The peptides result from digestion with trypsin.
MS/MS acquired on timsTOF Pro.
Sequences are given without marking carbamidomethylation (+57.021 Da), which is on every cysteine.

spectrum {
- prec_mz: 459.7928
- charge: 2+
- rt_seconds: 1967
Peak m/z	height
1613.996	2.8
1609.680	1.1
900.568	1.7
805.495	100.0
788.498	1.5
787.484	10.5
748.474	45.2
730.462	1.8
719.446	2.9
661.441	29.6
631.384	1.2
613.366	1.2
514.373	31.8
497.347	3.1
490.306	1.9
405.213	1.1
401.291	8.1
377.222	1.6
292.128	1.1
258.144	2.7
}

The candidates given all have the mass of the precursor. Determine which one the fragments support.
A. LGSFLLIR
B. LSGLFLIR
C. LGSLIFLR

A (LGSFLLIR).

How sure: 99%
Marked peaks: {"258.144": "b3", "292.128": "internal GSF", "377.222": "a4", "401.291": "y3", "405.213": "b4", "497.347": "y4-NH3", "514.373": "y4", "631.384": "b6", "661.441": "y5", "730.462": "y6-H2O", "748.474": "y6", "787.484": "y7-H2O", "805.495": "y7"}